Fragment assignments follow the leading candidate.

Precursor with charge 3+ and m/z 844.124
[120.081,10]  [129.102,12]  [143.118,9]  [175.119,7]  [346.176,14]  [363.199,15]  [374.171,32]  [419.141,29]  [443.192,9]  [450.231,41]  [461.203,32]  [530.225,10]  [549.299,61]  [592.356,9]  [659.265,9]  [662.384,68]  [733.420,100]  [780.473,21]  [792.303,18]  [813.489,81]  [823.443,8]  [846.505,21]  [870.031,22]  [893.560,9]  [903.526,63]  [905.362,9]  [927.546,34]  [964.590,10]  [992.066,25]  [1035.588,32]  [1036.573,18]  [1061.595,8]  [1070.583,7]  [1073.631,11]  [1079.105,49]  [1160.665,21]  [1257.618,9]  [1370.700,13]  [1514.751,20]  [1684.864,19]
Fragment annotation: 175.12 is y1; 346.18 is a3; 363.20 is y3; 374.17 is b3; 419.14 is internal SSED; 443.19 is b4-H2O; 450.23 is y4; 461.20 is b4; 530.23 is b5-H2O; 549.30 is y5; 659.27 is b6-H2O; 662.38 is y6; 733.42 is y7; 792.30 is b7; 813.49 is y16^2; 846.51 is y8; 870.03 is y17^2; 903.53 is y9; 927.55 is y18^2; 992.07 is y19^2; 1035.59 is y20^2; 1070.58 is y21-NH3^2; 1073.63 is y11; 1079.11 is y21^2; 1160.67 is y12; 1257.62 is b11; 1370.70 is b12; 1514.75 is b14; 1684.86 is b16
Putative peptide: [-17.0265]-QYVSSEDIPRVLSGLGIAIVSTSR - very high, 99%
Modifications: cyclisation to pyroglutamate on the N-terminus; Monoisotopic mass: 2529.3439 Da; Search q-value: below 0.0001; Taxon: Akkermansia muciniphila; Order not shown by the fragments: Q1-V3, P9-V11, T22-S23

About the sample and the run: Sample organism: Akkermansia muciniphila ATCC BAA-835. Sample details: strain: MucT (ATCC BAA-835); material: cells; medium: basal medium; treatment: vehicle control; time: 12 h. The peptides come from proteins digested with trypsin. Acquired on Orbitrap Exploris 480 with HCD.